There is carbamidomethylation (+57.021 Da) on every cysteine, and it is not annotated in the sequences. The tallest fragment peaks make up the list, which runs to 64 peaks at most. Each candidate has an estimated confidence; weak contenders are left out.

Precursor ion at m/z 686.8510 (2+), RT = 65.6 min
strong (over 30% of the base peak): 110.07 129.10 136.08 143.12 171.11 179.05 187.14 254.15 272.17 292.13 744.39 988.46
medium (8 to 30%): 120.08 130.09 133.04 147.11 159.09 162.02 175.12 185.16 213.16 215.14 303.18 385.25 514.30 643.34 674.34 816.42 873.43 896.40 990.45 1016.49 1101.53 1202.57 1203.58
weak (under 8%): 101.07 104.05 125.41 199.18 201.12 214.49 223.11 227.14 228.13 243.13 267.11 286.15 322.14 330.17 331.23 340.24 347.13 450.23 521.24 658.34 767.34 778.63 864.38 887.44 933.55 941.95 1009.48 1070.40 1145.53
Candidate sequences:
* VATLDETEELPR - secure
Intensity explained: 34%
Cleavages seen: 8 of 11
Organism: Homo sapiens
Measured neutral mass: 1371.687 Da
Order not shown by the fragments: V1-A2, T3-D5
Labelled peaks: 175.12 [y1+] | 385.25 [y3+] | 514.30 [y4+] | 643.34 [y5+] | 744.39 [y6+] | 873.43 [y7+] | 1202.57 [y10+] | 171.11 [b2+] | 988.46 [b9+] | 1101.53 [b10+] | 254.15 [b3-H2O+] | 143.12 [a2+] | 330.17 [int(TLD)] | 1203.58 [y10+ iso1]

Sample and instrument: Sample from Homo sapiens. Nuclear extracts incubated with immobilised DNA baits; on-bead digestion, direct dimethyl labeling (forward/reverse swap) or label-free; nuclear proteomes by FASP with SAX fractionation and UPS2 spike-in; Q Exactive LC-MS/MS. The sample: strain: K562; treatment: none (nuclear proteome); extract: nuclear extract, FASP digest; method: label-free, SAX fractionation; fraction: SAX pH 5. Fragmentation was carried out by HCD.